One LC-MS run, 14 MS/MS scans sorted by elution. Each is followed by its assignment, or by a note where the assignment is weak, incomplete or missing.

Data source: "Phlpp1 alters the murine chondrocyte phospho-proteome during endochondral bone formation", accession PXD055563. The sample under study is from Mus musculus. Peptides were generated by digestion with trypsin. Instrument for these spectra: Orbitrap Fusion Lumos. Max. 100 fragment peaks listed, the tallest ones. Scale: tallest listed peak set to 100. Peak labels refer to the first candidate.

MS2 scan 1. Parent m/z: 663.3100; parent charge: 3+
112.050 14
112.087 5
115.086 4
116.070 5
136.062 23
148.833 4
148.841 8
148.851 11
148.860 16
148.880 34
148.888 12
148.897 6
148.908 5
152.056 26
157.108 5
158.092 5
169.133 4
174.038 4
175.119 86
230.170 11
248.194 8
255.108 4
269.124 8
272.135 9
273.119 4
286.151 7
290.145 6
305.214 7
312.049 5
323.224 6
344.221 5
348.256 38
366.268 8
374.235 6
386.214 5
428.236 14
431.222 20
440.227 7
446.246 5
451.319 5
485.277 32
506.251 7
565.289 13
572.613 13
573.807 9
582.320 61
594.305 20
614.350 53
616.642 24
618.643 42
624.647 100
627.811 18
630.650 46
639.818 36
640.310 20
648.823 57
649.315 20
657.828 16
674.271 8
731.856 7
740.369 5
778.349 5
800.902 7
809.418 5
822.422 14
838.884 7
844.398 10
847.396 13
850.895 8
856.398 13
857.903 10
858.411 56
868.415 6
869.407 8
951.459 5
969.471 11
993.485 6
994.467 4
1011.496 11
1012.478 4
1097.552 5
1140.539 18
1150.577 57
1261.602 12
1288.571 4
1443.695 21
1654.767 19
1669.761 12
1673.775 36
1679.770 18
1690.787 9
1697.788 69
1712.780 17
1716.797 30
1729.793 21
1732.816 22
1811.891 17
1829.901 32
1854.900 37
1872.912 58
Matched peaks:
- y1+, 175.119
- y2+, 290.145
- y3+, 446.246
- y11++, 657.828
- b3+, 674.271
- y1-H2O+, 157.108
- y1-NH3+, 158.092
- y2-H2O+, 272.135
- y2-NH3+, 273.119
- y3-H2O+, 428.236
- y9-H2O+, 1011.496
- y9-NH3+, 1012.478
- y9-H2O++, 506.251
- y11-H2O++, 648.823
- y11-NH3++, 649.315
- b5-H3PO4++, 431.222
- b12-H3PO4++, 800.902
- b13-H3PO4++, 858.411
- precursor-H3PO4+++, 630.650
- precursor++, 994.467
- Imm-R-NH3, 112.087
- intact tag, 305.214
First choice: (+304.21)-S(+79.97)SDERPVSGQDRDR, probability 55%; else (+304.21)-SS(+79.97)DERPVSGQDRDR, probability 15%; else (+304.21)-SSDERPVS(+79.97)GQDRDR, probability 15%

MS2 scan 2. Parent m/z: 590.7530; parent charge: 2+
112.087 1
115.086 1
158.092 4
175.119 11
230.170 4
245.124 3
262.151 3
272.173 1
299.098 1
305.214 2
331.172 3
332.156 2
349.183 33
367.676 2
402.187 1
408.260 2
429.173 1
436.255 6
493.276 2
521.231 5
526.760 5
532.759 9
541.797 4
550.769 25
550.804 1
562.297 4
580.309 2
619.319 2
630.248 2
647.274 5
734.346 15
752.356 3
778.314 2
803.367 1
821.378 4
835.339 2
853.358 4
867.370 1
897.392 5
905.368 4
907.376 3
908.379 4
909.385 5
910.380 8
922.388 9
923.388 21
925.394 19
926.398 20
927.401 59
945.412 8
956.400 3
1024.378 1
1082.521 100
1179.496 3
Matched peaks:
- y1+, 175.119
- y2+, 262.151
- y3+, 349.183
- y5+, 521.231
- b1+, 436.255
- b2+, 493.276
- y1-NH3+, 158.092
- y2-NH3+, 245.124
- y3-H2O+, 331.172
- y3-NH3+, 332.156
- y7-H3PO4+, 647.274
- b3-H3PO4+, 562.297
- b4-H3PO4+, 619.319
- b5-H3PO4+, 734.346
- b6-H3PO4+, 821.378
- a1+, 408.260
- Imm-R-NH3, 112.087
- intact tag, 305.214
First choice: (+304.21)-MGS(+79.97)GDSSR, probability 99%
Modifications: a TMTpro tag on the N-terminus and phosphorylation on S3
Matched intensity: 23%

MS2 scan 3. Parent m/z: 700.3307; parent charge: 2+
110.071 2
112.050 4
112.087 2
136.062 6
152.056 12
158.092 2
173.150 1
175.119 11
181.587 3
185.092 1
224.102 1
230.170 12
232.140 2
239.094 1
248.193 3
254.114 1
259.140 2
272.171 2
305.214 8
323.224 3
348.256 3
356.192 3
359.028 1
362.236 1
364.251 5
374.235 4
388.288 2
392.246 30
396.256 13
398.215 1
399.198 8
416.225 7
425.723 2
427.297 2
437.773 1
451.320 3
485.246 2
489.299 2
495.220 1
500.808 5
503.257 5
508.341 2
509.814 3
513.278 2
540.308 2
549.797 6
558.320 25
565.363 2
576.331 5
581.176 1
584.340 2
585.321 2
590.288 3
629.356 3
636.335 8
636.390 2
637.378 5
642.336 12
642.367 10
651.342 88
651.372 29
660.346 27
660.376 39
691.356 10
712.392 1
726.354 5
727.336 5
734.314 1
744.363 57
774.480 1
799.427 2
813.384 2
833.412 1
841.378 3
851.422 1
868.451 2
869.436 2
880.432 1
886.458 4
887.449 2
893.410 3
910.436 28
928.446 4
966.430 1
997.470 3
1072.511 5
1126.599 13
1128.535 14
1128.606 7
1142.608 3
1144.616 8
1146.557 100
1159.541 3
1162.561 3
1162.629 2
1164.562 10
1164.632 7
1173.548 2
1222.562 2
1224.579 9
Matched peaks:
- y1+, 175.119
- y2+, 232.140
- y4+, 416.225
- y5+, 503.257
- y6+, 590.288
- y8+, 744.363
- b1+, 392.246
- b2+, 489.299
- y1-NH3+, 158.092
- y4-H2O+, 398.215
- y4-NH3+, 399.198
- y5-H2O+, 485.246
- y8-H2O+, 726.354
- y8-NH3+, 727.336
- y9-H3PO4+, 813.384
- y10-H3PO4+, 910.436
- b3-H3PO4+, 558.320
- b5-H3PO4+, 712.392
- b6-H3PO4+, 799.427
- b7-H3PO4+, 886.458
- b7-H2O+, 966.430
- a1+, 364.251
- precursor-H3PO4++, 651.342
- Imm-R-NH3, 112.087
- intact tag, 305.214
First choice: (+304.21)-SPS(+79.97)PGSSPSGR, probability 99%
Modifications: a TMTpro tag on the N-terminus and phosphorylation on S3
Matched intensity: 39%

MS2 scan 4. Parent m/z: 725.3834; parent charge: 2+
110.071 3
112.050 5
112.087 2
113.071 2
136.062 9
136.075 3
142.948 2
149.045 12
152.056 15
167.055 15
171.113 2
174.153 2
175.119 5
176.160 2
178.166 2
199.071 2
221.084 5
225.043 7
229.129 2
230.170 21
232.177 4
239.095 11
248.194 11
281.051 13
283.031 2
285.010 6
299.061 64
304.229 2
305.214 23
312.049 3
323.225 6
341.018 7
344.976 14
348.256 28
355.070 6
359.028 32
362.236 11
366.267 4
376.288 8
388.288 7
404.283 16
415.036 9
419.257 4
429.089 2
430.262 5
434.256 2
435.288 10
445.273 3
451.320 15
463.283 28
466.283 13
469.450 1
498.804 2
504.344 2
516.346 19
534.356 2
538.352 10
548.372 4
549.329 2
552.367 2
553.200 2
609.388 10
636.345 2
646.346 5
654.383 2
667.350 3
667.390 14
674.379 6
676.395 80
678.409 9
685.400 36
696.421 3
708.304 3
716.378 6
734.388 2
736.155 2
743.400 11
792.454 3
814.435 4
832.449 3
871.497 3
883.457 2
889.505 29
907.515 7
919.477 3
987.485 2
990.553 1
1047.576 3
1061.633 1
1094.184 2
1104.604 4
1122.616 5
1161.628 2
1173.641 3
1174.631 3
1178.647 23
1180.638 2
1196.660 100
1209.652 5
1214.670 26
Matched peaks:
- y1+, 451.320
- y2+, 538.352
- y3+, 609.388
- y6+, 987.485
- b1+, 362.236
- b2+, 463.283
- b4+, 674.379
- y4-H3PO4+, 678.409
- y5-H3PO4+, 792.454
- y6-H3PO4+, 889.505
- y7-H3PO4+, 990.553
- b2-H2O+, 445.273
- b5-H3PO4+, 743.400
- b6-H3PO4+, 814.435
- a2+, 435.288
- precursor-H3PO4++, 676.395
- precursor-H2O++, 716.378
- intact tag, 305.214
First choice: (+304.21)-GTPNS(+79.97)ASK(+304.21), probability 99%
Modifications: a TMTpro tag on the N-terminus, phosphorylation on S5 and a TMTpro tag on K8
Matched intensity: 27%

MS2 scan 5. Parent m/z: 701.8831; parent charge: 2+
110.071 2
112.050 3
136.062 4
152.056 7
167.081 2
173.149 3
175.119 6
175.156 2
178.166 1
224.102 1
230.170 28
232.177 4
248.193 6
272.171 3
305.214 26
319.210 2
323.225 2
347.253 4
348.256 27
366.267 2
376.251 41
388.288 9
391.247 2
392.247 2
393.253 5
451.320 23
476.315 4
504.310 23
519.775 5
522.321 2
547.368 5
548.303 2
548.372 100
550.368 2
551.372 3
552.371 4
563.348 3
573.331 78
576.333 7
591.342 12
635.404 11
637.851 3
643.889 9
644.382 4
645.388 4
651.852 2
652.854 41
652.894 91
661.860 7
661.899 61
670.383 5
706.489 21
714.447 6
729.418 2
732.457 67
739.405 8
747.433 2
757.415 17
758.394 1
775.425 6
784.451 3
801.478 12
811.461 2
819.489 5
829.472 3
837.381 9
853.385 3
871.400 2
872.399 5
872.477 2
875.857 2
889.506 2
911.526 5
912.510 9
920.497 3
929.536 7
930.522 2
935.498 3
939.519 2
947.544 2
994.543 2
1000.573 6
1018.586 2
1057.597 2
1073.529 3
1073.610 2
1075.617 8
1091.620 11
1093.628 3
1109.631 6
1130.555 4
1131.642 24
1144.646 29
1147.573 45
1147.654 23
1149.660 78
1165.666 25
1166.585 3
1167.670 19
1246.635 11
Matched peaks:
- y1+, 451.320
- y2+, 548.372
- y3+, 635.404
- y4+, 732.457
- b1+, 376.251
- b2+, 504.310
- y4-H2O+, 714.447
- y5-H3PO4+, 801.478
- y6-H3PO4+, 929.536
- b3-H3PO4+, 573.331
- b4-H3PO4+, 670.383
- b5-H3PO4+, 757.415
- b5-H2O+, 837.381
- a1+, 348.256
- a2+, 476.315
- precursor-H3PO4++, 652.894
- intact tag, 305.214
First choice: (+304.21)-AQS(+79.97)PSPK(+304.21), probability 99%
Modifications: a TMTpro tag on the N-terminus, phosphorylation on S3 and a TMTpro tag on K7
Matched intensity: 45%

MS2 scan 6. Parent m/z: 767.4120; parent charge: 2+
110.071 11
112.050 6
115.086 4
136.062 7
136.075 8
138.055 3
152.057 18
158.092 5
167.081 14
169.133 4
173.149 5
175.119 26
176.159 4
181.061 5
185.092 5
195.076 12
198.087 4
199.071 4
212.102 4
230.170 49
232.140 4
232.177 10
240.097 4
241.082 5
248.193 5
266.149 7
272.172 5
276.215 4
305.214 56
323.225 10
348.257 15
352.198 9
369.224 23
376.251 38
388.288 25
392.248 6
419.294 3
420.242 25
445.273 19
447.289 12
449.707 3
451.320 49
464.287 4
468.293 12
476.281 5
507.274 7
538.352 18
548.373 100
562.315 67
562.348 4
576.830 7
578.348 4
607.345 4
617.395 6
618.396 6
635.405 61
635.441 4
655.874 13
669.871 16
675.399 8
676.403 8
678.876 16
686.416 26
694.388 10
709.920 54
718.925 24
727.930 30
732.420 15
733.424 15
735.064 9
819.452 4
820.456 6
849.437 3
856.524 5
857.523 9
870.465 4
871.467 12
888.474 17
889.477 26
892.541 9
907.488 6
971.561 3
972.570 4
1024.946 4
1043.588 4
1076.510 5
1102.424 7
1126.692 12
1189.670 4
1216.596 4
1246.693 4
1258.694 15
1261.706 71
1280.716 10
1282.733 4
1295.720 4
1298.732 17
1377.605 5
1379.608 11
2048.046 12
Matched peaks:
- y1+, 451.320
- y2+, 548.373
- b1+, 376.251
- b2+, 447.289
- b3+, 562.315
- b4+, 675.399
- b5+, 732.420
- b6+, 819.452
- y3-H3PO4+, 617.395
- b7-H3PO4+, 888.474
- a1+, 348.257
- a2+, 419.294
- intact tag, 305.214
First choice: (+304.21)-AADLGSS(+79.97)PK(+304.21), probability 75%; else (+304.21)-AADLGS(+79.97)SPK(+304.21), probability 20%

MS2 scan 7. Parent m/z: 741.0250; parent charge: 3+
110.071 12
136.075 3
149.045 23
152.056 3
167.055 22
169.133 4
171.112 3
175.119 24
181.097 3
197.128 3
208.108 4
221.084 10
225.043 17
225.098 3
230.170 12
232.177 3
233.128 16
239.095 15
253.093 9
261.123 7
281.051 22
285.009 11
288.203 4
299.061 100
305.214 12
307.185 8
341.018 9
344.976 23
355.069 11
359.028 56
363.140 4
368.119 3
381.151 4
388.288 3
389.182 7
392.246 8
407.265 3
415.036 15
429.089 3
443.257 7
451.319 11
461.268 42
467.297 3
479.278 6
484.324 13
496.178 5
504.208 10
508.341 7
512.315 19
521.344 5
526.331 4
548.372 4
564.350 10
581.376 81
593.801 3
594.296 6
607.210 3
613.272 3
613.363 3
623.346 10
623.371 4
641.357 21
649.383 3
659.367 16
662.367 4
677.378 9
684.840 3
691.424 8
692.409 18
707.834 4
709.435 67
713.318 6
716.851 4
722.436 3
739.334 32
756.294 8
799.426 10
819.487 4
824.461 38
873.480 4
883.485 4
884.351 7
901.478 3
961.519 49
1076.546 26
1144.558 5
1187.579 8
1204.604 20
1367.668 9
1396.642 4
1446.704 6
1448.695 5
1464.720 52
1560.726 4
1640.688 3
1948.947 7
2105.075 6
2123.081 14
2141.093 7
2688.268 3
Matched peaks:
- y1+, 175.119
- y2+, 288.203
- y4+, 484.324
- y5+, 581.376
- y6+, 709.435
- y7+, 824.461
- y8+, 961.519
- y9+, 1076.546
- y10+, 1204.604
- y11+, 1367.668
- y12+, 1464.720
- b1+, 392.246
- b2+, 479.278
- b11+, 1640.688
- y4-NH3+, 467.297
- y5-NH3+, 564.350
- y6-NH3+, 692.409
- y10-NH3+, 1187.579
- y10-H2O++, 593.801
- y10-NH3++, 594.296
- y12-H2O+, 1446.704
- b2-H2O+, 461.268
- b4-H3PO4+, 659.367
- b4-H2O+, 739.334
- b10-H3PO4++, 707.834
- internal PV-CO, 169.133
- internal PV, 197.128
- internal DH-CO, 225.098
- internal PY-CO, 233.128
- internal DH, 253.093
- internal PY, 261.123
- internal DHD, 368.119
- internal QDH, 381.151
- internal PYQ, 389.182
- internal PPVL, 407.265
- internal QDHD, 496.178
- internal PYQD, 504.208
- internal PYQDHD, 756.294
- Imm-H, 110.071
- Imm-Y, 136.075
- intact tag, 305.214
First choice: (+304.21)-SSPT(+79.97)PYQDHDQPPVLR, probability 55%; else (+304.21)-SS(+79.97)PTPYQDHDQPPVLR, probability 40%

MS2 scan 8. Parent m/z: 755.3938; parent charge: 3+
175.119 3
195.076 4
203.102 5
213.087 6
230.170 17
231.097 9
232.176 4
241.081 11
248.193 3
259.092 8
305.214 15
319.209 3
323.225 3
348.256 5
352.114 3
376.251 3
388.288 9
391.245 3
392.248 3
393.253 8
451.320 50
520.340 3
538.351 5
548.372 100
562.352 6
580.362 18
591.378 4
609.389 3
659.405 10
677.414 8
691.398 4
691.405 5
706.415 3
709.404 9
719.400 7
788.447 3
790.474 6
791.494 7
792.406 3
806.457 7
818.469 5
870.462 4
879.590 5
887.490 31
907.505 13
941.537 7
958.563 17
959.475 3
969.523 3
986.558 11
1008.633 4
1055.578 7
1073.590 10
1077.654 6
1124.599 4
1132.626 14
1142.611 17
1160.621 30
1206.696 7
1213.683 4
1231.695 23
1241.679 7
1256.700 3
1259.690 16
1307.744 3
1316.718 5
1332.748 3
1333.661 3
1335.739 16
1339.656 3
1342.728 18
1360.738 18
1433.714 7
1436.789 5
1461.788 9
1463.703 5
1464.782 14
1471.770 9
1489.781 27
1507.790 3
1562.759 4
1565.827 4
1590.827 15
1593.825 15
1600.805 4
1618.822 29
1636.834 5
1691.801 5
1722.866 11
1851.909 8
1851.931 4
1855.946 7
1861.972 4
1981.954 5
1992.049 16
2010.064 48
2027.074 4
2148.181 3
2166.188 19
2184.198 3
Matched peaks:
- y1+, 451.320
- y2+, 548.372
- y3+, 677.414
- y4+, 806.457
- y5+, 907.505
- b3+, 719.400
- b4+, 818.469
- y3-H2O+, 659.405
- y4-H2O+, 788.447
- b5-H3PO4+, 887.490
- b6-H3PO4+, 986.558
- b7-H3PO4+, 1073.590
- b8-H3PO4+, 1160.621
- b9-H3PO4+, 1259.690
- b9-H2O+, 1339.656
- b10-H3PO4+, 1360.738
- b11-H3PO4+, 1489.781
- b12-H3PO4+, 1618.822
- a3+, 691.405
- a4+, 790.474
- intact tag, 305.214
First choice: (+304.21)-EREVS(+79.97)VSSVTEEPK(+304.21), probability 45%; else (+304.21)-EREVSVS(+79.97)SVTEEPK(+304.21), probability 35%; else (+304.21)-EREVSVSS(+79.97)VTEEPK(+304.21), probability 15%

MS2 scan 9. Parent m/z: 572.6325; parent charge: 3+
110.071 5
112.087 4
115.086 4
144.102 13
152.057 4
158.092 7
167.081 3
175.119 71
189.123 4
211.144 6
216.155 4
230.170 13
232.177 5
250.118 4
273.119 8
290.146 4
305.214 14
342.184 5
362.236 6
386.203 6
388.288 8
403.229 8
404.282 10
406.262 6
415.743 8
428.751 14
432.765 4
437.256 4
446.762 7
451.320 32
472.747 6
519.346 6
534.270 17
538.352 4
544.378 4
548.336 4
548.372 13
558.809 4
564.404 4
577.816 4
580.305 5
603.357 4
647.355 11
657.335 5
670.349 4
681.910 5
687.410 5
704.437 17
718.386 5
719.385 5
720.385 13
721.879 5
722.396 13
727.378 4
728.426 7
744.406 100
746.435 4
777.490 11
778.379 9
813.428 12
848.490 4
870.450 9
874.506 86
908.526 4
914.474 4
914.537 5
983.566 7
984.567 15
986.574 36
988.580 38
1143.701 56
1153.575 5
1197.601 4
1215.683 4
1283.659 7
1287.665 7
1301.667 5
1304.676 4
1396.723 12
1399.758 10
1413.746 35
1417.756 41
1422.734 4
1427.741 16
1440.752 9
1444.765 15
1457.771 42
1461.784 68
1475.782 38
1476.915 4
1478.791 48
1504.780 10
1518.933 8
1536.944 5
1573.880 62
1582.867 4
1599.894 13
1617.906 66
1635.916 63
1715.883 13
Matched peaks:
- y1+, 175.119
- y2+, 290.146
- y3+, 403.229
- y4+, 534.270
- y5+, 647.355
- y6+, 744.406
- b1+, 404.282
- b3+, 548.336
- b4+, 704.437
- b9++, 657.335
- y1-NH3+, 158.092
- y2-NH3+, 273.119
- y3-NH3+, 386.203
- y6-NH3+, 727.378
- y7-H3PO4+, 813.428
- y8-H3PO4+, 914.474
- b4-NH3+, 687.410
- b6-H3PO4+, 874.506
- b9-H3PO4+, 1215.683
- b11-H3PO4++, 722.396
- precursor+, 1715.883
- internal PLM, 342.184
- Imm-R-NH3, 112.087
- intact tag, 305.214
First choice: (+304.21)-VSGRTS(+79.97)PLMLDR, probability 98%
Modifications: a TMTpro tag on the N-terminus and phosphorylation on S6
Matched intensity: 29%

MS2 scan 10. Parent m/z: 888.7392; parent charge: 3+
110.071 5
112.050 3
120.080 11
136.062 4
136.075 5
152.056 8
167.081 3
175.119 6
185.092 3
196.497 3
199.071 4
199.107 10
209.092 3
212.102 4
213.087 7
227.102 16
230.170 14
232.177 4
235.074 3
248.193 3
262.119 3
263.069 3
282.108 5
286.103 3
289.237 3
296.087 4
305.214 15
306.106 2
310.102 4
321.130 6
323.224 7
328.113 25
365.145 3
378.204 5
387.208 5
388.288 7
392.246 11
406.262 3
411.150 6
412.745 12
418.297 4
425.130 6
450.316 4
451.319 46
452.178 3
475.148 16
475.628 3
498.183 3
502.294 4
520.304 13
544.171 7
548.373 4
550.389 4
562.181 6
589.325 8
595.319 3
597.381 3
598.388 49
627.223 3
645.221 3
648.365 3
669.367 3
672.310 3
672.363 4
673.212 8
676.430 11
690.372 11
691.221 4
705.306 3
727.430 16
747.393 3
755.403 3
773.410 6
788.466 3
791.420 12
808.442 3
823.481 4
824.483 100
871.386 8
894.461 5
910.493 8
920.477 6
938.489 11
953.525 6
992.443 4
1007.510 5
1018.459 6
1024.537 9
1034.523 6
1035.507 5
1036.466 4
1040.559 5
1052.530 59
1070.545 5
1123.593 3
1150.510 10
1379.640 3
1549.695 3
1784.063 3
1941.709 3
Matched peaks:
- y1+, 451.319
- y2+, 598.388
- y3+, 727.430
- y4+, 824.483
- y4++, 412.745
- y5+, 953.525
- y6+, 1040.559
- b1+, 392.246
- b2+, 520.304
- b6+, 1036.466
- b7+, 1150.510
- y7-CH4SO+, 1123.593
- b2-H2O+, 502.294
- b3-H3PO4+, 589.325
- b4-H3PO4+, 690.372
- b5-H3PO4+, 791.420
- b5-H2O+, 871.386
- b6-H3PO4+, 938.489
- b6-H2O+, 1018.459
- b7-H3PO4+, 1052.530
- b10-H3PO4+, 1379.640
- internal PD-CO, 185.092
- internal EP-CO, 199.107
- internal EP-H2O, 209.092
- internal NP, 212.102
- internal PD, 213.087
- internal EP, 227.102
- internal M(+15.99)S, 235.074
- internal FN, 262.119
- internal DM(+15.99), 263.069
- internal PDD, 328.113
- internal PDDM(+15.99), 475.148
- internal PDDM(+15.99)S, 562.181
- internal PDDM(+15.99)SE, 691.221
- Imm-F, 120.080
- intact tag, 305.214
First choice: (+304.21)-SQS(+79.97)TTFNPDDM(+15.99)SEPEFK(+304.21), probability 75%; else (+304.21)-SQST(+79.97)TFNPDDM(+15.99)SEPEFK(+304.21), probability 20%

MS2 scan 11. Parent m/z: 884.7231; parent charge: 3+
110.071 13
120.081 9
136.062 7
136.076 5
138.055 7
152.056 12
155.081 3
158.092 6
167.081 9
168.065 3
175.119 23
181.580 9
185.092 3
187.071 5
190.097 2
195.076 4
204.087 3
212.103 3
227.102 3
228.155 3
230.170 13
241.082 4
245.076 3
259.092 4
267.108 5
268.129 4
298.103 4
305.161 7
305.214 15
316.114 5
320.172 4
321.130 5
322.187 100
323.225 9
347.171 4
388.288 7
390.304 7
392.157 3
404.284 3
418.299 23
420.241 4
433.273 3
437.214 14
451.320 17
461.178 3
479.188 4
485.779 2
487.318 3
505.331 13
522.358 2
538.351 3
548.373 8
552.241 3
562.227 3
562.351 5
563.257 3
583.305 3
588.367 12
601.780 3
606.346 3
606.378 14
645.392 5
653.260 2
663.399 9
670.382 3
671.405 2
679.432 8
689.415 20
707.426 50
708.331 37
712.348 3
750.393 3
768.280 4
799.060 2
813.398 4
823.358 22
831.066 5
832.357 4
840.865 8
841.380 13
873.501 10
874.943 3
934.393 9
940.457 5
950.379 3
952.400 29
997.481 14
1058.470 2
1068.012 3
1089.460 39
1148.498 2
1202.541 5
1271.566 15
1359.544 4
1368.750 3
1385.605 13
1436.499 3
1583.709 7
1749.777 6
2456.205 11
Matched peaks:
- y1+, 175.119
- y2+, 322.187
- y3+, 437.214
- y4+, 552.241
- y6+, 708.331
- y7+, 823.358
- y8+, 952.400
- y9+, 1089.460
- y10+, 1202.541
- y10++, 601.780
- b1+, 418.299
- b2+, 505.331
- b3+, 606.378
- b4+, 707.426
- y1-NH3+, 158.092
- y2-NH3+, 305.161
- y8-H2O+, 934.393
- y11-H3PO4+, 1271.566
- y12-H3PO4+, 1385.605
- y14-H3PO4+, 1583.709
- b2-H2O+, 487.318
- b3-H2O+, 588.367
- b4-H2O+, 689.415
- b6-H3PO4+, 873.501
- a1+, 390.304
- a4+, 679.432
- internal ED, 245.076
- internal HE, 267.108
- Imm-H, 110.071
- Imm-F, 120.081
- intact tag, 305.214
First choice: (+304.21)-LSTTPS(+79.97)PTNS(+79.97)LHEDGVDDFR, probability 98%
Modifications: a TMTpro tag on the N-terminus, phosphorylation on S6 and phosphorylation on S10
Matched intensity: 61%

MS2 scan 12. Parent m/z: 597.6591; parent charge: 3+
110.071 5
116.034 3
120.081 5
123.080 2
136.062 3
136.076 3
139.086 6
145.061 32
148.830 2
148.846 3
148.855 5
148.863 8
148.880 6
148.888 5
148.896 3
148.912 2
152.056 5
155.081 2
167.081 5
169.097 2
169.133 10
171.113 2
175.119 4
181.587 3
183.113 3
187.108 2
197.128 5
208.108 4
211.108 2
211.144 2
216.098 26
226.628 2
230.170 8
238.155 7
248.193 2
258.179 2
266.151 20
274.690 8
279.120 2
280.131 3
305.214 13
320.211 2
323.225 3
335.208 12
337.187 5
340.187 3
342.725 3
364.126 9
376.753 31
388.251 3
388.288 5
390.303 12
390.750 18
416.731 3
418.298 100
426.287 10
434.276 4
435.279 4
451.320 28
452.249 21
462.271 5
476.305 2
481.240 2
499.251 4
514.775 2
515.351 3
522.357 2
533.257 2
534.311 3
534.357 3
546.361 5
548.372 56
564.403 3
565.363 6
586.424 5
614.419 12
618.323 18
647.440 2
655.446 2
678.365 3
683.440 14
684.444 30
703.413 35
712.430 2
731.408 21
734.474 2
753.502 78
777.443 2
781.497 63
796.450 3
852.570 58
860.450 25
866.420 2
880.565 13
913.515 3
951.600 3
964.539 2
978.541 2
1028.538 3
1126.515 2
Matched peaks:
- y1+, 451.320
- y2+, 548.372
- y2++, 274.690
- y3+, 647.440
- y4+, 734.474
- b1+, 452.249
- b3-H3PO4+, 618.323
- b4-H3PO4+, 731.408
- b5-H3PO4+, 860.450
- b7-H2O+, 1126.515
- intact tag, 305.214
First choice: (+304.21)-M(+15.99)PS(+79.97)LEVSVPK(+304.21), probability 99%
Modifications: a TMTpro tag on the N-terminus, oxidation on M1, phosphorylation on S3 and a TMTpro tag on K10
Matched intensity: 19%

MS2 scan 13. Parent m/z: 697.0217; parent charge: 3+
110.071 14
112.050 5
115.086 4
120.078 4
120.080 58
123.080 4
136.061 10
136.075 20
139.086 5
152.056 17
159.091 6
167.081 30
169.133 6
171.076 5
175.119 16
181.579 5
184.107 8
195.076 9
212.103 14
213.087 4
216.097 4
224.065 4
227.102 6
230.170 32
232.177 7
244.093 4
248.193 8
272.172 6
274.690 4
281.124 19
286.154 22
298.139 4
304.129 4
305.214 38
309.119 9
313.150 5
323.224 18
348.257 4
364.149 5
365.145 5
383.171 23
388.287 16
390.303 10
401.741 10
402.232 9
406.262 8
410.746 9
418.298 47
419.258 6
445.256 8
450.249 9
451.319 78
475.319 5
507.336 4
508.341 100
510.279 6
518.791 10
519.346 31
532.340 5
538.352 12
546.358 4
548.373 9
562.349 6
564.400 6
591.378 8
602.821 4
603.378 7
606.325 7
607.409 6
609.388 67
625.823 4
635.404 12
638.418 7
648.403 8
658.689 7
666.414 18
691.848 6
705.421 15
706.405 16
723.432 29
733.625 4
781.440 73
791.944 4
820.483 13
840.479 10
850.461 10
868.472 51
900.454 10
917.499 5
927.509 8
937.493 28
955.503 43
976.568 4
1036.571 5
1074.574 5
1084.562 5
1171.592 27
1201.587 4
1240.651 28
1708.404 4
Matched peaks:
- y1+, 451.319
- y2+, 508.341
- y3+, 609.388
- y4+, 723.432
- y5+, 820.483
- y5++, 410.746
- b1+, 418.298
- b2+, 519.346
- b3+, 666.414
- b4+, 781.440
- b5+, 868.472
- b6+, 955.503
- y3-H2O+, 591.378
- y4-H2O+, 705.421
- y4-NH3+, 706.405
- y5-H2O++, 401.741
- y5-NH3++, 402.232
- y6-H3PO4++, 445.256
- y7-H3PO4+, 1036.571
- y7-H3PO4++, 518.791
- b3-H2O+, 648.403
- b5-H2O+, 850.461
- b6-H2O+, 937.493
- b7-H2O+, 1084.562
- b8-H3PO4+, 1171.592
- a1+, 390.303
- a3+, 638.418
- a5+, 840.479
- a6+, 927.509
- internal PN-CO, 184.107
- internal PN, 212.103
- internal NT, 216.097
- internal PNT, 313.150
- internal TFD, 364.149
- Imm-F, 120.080
- intact tag, 305.214
First choice: (+304.21)-LTFDSSFS(+79.97)PNTGK(+304.21), probability 99%
Modifications: a TMTpro tag on the N-terminus, phosphorylation on S8 and a TMTpro tag on K13
Matched intensity: 61%

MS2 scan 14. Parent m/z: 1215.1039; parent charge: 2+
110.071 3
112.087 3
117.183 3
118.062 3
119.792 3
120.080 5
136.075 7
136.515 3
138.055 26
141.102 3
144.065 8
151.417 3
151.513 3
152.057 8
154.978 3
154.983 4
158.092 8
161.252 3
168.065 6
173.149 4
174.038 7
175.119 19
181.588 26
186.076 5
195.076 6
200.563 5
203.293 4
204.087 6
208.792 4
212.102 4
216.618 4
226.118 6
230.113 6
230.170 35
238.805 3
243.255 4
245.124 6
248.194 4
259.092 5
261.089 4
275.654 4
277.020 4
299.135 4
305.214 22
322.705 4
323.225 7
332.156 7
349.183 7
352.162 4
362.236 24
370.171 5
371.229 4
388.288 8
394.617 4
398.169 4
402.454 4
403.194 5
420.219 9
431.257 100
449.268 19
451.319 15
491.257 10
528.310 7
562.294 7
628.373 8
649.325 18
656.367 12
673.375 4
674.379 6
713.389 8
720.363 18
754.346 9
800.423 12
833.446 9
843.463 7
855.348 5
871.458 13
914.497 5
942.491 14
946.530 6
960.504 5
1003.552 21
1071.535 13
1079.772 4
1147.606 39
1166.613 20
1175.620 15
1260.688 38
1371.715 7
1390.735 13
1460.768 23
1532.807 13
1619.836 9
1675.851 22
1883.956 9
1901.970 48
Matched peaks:
- y1+, 175.119
- y3+, 349.183
- y4+, 420.219
- y5+, 491.257
- y6+, 562.294
- y7+, 649.325
- y8+, 720.363
- y9+, 833.446
- y10+, 946.530
- y11+, 1003.552
- y13+, 1147.606
- y14+, 1260.688
- y16+, 1460.768
- y19+, 1675.851
- b1+, 362.236
- b4+, 754.346
- y1-NH3+, 158.092
- y2-NH3+, 245.124
- y3-NH3+, 332.156
- y4-NH3+, 403.194
- y15-H2O+, 1371.715
- y21-NH3+, 1883.956
- b2-H3PO4+, 431.257
- b3-H3PO4+, 528.310
- b4-H3PO4+, 656.367
- b5-H3PO4+, 713.389
- b6-H3PO4+, 800.423
- b7-H3PO4+, 871.458
- b8-H3PO4+, 942.491
- b9-H3PO4+, 1071.535
- internal SAA-H2O, 212.102
- internal PQ, 226.118
- internal SAA, 230.113
- internal PQGS, 370.171
- internal SGLL, 371.229
- Imm-R-NH3, 112.087
- intact tag, 305.214
First choice: (+304.21)-GS(+79.97)PQGSAAELGSGLLASAAASSR, probability 99%
Modifications: a TMTpro tag on the N-terminus and phosphorylation on S2
Matched intensity: 54%